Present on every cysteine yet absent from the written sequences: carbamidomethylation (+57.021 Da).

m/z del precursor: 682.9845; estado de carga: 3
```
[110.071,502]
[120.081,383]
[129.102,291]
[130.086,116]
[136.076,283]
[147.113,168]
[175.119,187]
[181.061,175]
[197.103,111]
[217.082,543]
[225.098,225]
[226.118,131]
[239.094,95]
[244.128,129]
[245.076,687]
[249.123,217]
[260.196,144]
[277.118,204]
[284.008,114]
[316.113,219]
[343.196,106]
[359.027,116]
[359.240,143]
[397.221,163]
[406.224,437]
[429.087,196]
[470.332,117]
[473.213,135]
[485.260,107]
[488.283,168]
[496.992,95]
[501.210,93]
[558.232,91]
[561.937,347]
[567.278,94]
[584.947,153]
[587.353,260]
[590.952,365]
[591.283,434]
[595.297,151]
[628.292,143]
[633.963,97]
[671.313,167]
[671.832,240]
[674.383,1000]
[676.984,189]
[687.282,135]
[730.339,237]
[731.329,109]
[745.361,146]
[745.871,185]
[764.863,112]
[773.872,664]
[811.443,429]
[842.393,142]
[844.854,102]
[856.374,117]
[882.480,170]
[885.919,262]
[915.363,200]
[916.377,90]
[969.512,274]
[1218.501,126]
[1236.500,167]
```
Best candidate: FESHGGGWGYSAHSVEAIR
Chance of being right: 0.99
Theoretical neutral mass: 2045.9344 Da
Backbone bonds with an ion: 15 of 18
From protein: E3 ubiquitin-protein ligase MYCBP2 (MYCBP2, O75592)
Position in protein: 1237-1255
Neutral mass: 2045.932 Da
Order not fixed by the main ion series: G6-W8, A17-I18
Peaks accounted for:
674.38 → y6
773.87 → y15(2+)
217.08 → int(ES)
110.07 → imm(H)
406.22 → y7(2+)
591.28 → y17(3+) M+1
811.44 → y7
120.08 → imm(F)
590.95 → y17(3+)
561.94 → y16(3+)
136.08 → imm(Y)
969.51 → y9
885.92 → y17(2+)
587.35 → y5
225.10 → int(SH)
249.12 → a2
277.12 → b2
915.36 → b9
676.98 → parent-H2O(3+)
175.12 → y1
882.48 → y8
488.28 → y4
1236.50 → b12
397.22 → y7-H2O(2+)
595.30 → y11(2+)
745.36 → y14(2+)
359.24 → y3
842.39 → y16(2+)
473.21 → a4
687.28 → b13(2+)
1218.50 → b12-H2O
764.86 → y15-H2O(2+)
197.10 → int(SH-CO)
485.26 → y9(2+)
844.85 → b16(2+)
633.96 → y18(3+)
501.21 → b4
558.23 → b5

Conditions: The sample was obtained from Homo sapiens. Digestion was done with trypsin. Fragmented using HCD.